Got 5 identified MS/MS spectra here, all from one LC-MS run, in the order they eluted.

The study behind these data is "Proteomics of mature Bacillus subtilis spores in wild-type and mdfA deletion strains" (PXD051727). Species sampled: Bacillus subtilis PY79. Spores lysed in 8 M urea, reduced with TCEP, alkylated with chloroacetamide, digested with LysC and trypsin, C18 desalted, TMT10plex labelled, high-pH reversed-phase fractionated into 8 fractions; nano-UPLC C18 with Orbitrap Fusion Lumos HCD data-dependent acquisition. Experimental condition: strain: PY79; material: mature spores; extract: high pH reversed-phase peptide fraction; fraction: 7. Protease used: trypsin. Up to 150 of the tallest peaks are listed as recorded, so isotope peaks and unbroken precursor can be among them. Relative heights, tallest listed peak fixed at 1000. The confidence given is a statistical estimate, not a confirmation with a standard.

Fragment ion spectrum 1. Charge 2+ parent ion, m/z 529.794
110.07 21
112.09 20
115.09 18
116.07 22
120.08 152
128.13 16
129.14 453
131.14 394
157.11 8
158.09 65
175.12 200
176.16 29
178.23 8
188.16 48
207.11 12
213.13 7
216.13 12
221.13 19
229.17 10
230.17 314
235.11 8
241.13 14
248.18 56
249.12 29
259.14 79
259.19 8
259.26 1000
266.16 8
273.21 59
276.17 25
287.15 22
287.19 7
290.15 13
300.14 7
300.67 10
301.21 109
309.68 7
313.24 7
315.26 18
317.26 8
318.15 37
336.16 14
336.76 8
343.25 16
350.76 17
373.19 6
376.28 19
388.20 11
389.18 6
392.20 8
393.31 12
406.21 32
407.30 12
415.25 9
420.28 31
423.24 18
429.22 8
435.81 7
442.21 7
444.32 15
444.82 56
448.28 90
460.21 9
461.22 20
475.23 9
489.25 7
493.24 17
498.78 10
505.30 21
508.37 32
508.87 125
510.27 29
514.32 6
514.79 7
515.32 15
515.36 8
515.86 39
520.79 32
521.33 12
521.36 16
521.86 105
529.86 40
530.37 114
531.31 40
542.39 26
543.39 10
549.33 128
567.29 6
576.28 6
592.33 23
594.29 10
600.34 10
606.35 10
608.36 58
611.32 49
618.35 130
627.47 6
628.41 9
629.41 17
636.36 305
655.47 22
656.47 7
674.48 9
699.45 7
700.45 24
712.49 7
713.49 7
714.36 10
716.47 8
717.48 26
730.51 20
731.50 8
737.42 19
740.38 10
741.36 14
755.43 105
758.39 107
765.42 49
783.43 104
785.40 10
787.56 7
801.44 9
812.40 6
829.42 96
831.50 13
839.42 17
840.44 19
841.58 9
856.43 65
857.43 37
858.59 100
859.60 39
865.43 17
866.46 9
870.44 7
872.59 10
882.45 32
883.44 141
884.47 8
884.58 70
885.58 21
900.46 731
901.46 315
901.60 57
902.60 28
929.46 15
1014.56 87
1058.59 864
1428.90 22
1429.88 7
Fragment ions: Imm-R-NH3 = 112.09; Imm-F = 120.08; reporter = 128.13; reporter = 129.14; reporter = 131.14; y1-H2O = 157.11; y1-NH3 = 158.09; y1 = 175.12; cleaved tag = 230.17; y2-NH3 = 259.14; a1 = 273.21; y2 = 276.17; b1 = 301.21; int. FTS-H2O = 318.15; int. FTS = 336.16; y3-NH3 = 406.21; a2 = 420.28; y3 = 423.24; b2 = 448.28; y4-NH3 = 493.24; y4 = 510.27; prec-H2O++ = 520.79; a3 = 521.33; b3 = 549.33; y5-NH3 = 594.29; a4 = 608.36; y5 = 611.32; b4-H2O = 618.35; b4 = 636.36; y6-H2O = 740.38; y6-NH3 = 741.36; a5 = 755.43; y6 = 758.39; b5-H2O = 765.42; b5 = 783.43; b6-H2O = 866.46; b6 = 884.47; prec = 1058.59
Best hit: [TMT6plex]-AFTSFTR
Estimated confidence: 0.99
PTMs: a TMT 6/10/11-plex tag on the N-terminus
Share of listed intensity explained: 48%
Backbone bonds with an ion: 6 of 6
Species: Bacillus subtilis
Specificity: one end was not made by the enzyme

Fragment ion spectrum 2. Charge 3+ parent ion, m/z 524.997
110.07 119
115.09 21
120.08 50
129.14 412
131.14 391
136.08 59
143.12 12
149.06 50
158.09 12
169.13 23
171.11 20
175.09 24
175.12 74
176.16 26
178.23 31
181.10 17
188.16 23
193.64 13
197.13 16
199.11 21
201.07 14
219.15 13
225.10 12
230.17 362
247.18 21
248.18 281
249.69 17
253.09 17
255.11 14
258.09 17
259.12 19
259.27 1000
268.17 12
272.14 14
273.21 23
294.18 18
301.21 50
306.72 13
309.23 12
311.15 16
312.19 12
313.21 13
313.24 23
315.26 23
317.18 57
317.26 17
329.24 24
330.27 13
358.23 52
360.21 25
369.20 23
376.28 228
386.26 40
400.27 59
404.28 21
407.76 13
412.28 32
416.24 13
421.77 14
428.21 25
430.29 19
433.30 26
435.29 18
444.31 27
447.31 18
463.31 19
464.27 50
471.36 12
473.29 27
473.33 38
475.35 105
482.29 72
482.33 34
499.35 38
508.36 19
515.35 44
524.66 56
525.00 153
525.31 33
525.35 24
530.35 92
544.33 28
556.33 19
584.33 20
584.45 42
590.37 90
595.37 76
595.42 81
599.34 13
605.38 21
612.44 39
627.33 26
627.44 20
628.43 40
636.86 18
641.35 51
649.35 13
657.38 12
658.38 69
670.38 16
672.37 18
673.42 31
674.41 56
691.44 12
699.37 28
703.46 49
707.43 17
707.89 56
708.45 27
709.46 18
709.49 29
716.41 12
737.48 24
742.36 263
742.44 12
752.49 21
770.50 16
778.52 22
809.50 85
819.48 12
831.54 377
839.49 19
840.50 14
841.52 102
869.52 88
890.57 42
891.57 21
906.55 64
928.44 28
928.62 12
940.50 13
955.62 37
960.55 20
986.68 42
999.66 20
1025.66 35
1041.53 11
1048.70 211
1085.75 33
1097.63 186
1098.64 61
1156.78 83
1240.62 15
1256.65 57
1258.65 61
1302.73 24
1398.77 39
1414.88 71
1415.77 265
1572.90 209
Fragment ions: reporter = 129.14; reporter = 131.14; b1++ = 193.64; cleaved tag = 230.17; b3++ = 306.72; y1 = 376.28; a2 = 471.36; y2 = 475.35; b2-NH3 = 482.33; prec+++ = 524.66; prec+++ isotope = 525.00; a3 = 584.45; y3 = 590.37; b3-NH3 = 595.42; b3 = 612.44; y4 = 703.46; b4 = 709.49; b5 = 869.52; y6 = 960.55; b7 = 1097.63; b7 isotope = 1098.64
Best hit: [TMT6plex]-RIIPC[Carbamidomethyl]LDVK[TMT6plex] selected as M+1
Estimated confidence: 0.90
PTMs: a TMT 6/10/11-plex tag on the N-terminus, carbamidomethylation on C5 and a TMT 6/10/11-plex tag on K9
Share of listed intensity explained: 28%
Backbone bonds with an ion: 7 of 8
Species: Bacillus subtilis

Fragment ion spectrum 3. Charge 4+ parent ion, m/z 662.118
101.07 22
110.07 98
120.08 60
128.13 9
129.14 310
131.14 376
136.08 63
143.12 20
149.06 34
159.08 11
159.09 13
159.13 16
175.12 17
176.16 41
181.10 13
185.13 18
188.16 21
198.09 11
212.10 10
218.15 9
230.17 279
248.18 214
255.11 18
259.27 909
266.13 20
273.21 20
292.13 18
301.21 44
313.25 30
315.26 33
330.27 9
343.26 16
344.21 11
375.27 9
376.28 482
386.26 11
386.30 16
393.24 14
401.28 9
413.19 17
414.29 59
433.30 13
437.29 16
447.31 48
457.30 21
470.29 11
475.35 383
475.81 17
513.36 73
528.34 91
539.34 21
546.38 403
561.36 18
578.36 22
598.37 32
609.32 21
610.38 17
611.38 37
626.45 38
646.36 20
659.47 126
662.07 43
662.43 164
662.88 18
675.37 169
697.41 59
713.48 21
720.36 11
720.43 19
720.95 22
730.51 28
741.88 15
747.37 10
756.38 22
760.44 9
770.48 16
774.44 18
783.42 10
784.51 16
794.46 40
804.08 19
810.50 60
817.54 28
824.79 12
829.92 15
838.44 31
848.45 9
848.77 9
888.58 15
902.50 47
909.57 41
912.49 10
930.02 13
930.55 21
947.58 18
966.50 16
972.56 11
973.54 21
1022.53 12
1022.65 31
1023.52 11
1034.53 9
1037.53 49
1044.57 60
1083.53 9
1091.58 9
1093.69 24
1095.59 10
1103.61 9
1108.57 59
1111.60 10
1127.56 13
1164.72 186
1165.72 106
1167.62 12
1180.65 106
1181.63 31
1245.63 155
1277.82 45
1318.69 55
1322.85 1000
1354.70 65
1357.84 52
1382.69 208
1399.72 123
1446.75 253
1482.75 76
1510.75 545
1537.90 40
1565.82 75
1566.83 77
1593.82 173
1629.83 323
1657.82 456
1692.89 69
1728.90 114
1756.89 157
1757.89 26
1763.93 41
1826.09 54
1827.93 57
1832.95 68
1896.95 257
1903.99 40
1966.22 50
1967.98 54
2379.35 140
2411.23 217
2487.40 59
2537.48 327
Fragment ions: Imm-Q = 101.07; Imm-H = 110.07; Imm-F = 120.08; reporter = 128.13; reporter = 129.14; reporter = 131.14; Imm-Y = 136.08; cleaved tag = 230.17; a1 = 315.26; b1 = 343.26; y1 = 376.28; int. HQF = 413.19; b2 = 457.30; y2 = 475.35; b3 = 528.34; y3 = 546.38; b4-CH4SO = 611.38; y4 = 659.47; b4 = 675.37; y5-NH3 = 713.48; y5 = 730.51; b11-NH3++ = 747.37; y12-NH3++ = 760.44; b5-CH4SO = 774.44; y6 = 817.54; b5 = 838.44; y7 = 888.58; b6-CH4SO = 902.50; b6 = 966.50; b7-CH4SO = 973.54; b7 = 1037.53; b8-CH4SO = 1044.57; b8 = 1108.57; b9-CH4SO = 1181.63; b9 = 1245.63; b10-CH4SO = 1318.69; a10 = 1354.70; b10 = 1382.69; b11-CH4SO = 1446.75; a11 = 1482.75; b11 = 1510.75; b12-CH4SO = 1593.82; a12 = 1629.83; b12 = 1657.82; b13-CH4SO = 1692.89; a13 = 1728.90; b13 = 1756.89; b13 isotope = 1757.89; b14-CH4SO = 1763.93; b14 = 1827.93; b15-H2O = 1896.95; b16-H2O = 1967.98
Best hit: [TMT6plex]-LNAM[Oxidation]YQAAHHQFVASALAVK[TMT6plex] selected as M+1
Estimated confidence: 0.99
PTMs: a TMT 6/10/11-plex tag on the N-terminus, oxidation on M4 and a TMT 6/10/11-plex tag on K20
Share of listed intensity explained: 54%
Backbone bonds with an ion: 19 of 19
Species: Bacillus subtilis

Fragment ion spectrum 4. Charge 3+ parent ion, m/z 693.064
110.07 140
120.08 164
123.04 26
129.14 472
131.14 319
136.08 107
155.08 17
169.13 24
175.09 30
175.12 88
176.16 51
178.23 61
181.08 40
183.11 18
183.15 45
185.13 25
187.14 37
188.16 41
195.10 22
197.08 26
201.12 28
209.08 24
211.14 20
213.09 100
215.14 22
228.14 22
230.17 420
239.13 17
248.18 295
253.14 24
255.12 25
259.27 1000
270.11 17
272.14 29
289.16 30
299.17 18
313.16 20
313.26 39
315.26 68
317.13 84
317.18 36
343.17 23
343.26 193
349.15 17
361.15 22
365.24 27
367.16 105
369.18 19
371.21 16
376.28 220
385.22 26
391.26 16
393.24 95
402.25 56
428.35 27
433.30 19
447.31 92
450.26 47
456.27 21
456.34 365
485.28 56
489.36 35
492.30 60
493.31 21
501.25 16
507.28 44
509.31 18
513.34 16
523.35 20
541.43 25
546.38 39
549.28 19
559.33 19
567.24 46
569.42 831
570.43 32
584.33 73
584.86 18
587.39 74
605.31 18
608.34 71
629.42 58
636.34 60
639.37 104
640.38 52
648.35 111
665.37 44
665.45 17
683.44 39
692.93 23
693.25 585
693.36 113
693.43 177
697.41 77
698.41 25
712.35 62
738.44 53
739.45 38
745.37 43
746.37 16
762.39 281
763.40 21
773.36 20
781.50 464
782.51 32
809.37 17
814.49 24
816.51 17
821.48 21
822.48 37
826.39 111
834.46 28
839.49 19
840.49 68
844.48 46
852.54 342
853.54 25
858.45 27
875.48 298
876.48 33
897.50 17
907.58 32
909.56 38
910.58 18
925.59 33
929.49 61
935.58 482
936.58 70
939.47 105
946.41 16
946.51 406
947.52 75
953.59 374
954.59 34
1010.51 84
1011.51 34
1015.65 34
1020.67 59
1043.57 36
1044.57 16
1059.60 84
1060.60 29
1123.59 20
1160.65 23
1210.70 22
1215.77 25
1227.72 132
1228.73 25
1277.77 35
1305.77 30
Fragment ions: reporter = 129.14; reporter = 131.14; Imm-Y = 136.08; y1 = 175.12; cleaved tag = 230.17; y2-NH3 = 272.14; y2 = 289.16; int. ALN = 299.17; a1 = 315.26; b1 = 343.26; y3-NH3 = 385.22; y3 = 402.25; a2 = 428.35; b2 = 456.34; y4-CH4SO = 485.28; a3 = 541.43; y4 = 549.28; b3 = 569.42; b3 isotope = 570.43; y11++ = 648.35; y5 = 712.35; y6-CH4SO = 762.39; y6-CH4SO isotope = 763.40; b5 = 781.50; b5 isotope = 782.51; y6-NH3 = 809.37; y6 = 826.39; b6 = 852.54; b6 isotope = 853.54; y7-CH4SO = 875.48; y7-CH4SO isotope = 876.48; a7 = 925.59; b7-H2O = 935.58; b7-H2O isotope = 936.58; y7 = 939.47; y8-CH4SO = 946.51; y8-CH4SO isotope = 947.52; b7 = 953.59; b7 isotope = 954.59; y8 = 1010.51; y8 isotope = 1011.51; y9-CH4SO = 1059.60; y9-CH4SO isotope = 1060.60; y9 = 1123.59; y10-CH4SO = 1160.65
Best hit: [TMT6plex]-IILPDATIALNYM[Oxidation]LNR selected as M+1
Estimated confidence: 0.99
PTMs: a TMT 6/10/11-plex tag on the N-terminus and oxidation on M13
Share of listed intensity explained: 52%
Backbone bonds with an ion: 14 of 15
Species: Bacillus subtilis

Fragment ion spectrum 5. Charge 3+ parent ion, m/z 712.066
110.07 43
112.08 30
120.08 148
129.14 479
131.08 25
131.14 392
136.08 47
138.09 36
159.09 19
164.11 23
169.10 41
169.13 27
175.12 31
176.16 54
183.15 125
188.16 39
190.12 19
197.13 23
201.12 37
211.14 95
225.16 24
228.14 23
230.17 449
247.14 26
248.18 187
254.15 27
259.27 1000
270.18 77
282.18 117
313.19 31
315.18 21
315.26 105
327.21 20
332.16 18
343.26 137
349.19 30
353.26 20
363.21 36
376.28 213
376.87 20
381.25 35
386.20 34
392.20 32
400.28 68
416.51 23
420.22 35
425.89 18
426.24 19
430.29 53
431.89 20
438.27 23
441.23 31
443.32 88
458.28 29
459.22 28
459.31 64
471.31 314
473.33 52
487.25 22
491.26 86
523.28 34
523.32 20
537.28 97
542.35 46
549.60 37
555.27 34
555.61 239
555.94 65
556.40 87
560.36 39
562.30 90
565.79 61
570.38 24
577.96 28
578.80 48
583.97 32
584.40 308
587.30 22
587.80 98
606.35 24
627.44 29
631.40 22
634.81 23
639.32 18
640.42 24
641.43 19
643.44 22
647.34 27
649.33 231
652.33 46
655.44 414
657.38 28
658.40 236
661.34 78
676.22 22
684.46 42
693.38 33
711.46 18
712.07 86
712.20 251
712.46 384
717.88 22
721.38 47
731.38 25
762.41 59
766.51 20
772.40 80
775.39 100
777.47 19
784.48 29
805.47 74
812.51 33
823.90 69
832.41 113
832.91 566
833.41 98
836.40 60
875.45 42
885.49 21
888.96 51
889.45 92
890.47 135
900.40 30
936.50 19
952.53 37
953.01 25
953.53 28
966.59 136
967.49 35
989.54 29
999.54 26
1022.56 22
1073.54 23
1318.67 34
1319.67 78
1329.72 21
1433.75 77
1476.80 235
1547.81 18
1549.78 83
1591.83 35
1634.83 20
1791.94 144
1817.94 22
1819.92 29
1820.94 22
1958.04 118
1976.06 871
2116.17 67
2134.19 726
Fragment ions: Imm-F = 120.08; reporter = 129.14; reporter = 131.14; cleaved tag = 230.17; a1 = 315.26; b1 = 343.26; y1 = 376.28; b2 = 430.29; y2 = 473.33; y3-H2O = 542.35; y3 = 560.36; y4-H2O = 655.44; b4 = 658.40; prec+++ = 712.07; a5 = 777.47; b5 = 805.47; y10 = 1329.72; y11 = 1476.80; y12 = 1591.83; y14 = 1791.94; prec = 2134.19
Best hit: [TMT6plex]-LSLDFFSELGTLSPK[TMT6plex] with a sodium ion in place of a proton (+21.982 Da); the site is not settled
Estimated confidence: 0.90
Species: Bacillus subtilis